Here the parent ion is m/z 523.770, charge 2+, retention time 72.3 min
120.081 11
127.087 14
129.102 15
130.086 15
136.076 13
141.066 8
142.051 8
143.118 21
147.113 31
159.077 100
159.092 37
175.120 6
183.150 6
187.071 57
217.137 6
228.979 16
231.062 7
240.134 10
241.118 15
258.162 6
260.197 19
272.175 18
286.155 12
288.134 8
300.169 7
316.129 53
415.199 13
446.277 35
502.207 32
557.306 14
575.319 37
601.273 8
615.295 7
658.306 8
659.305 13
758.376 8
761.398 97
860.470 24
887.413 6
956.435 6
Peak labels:
ion	m/z
y1-H2O+	129.10
y1-NH3+	130.09
y1+	147.11
a2+	159.08
imm(W)	159.09
b2+	187.07
internal VW-CO	258.16
y2+	260.20
internal WI-CO	272.18
internal VW	286.16
internal WE-CO	288.13
internal WI	300.17
internal WE	316.13
internal VWE	415.20
y3+	446.28
internal WEW	502.21
y4-H2O+	557.31
y4+	575.32
internal VWEW	601.27
internal WEWI	615.30
y5+	761.40
y6+	860.47
ID: DAVWEWIK
Estimated confidence: 0.99
Runners-up: none found
Modified residues: none; Theoretical neutral mass: 1045.5233 Da; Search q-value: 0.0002; Precursor neutral mass: 1045.525 Da; Order not fixed by the main ion series: D1-A2

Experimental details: Proteins were digested with trypsin. Instrument: Orbitrap Exploris 480 (fragmentation by HCD).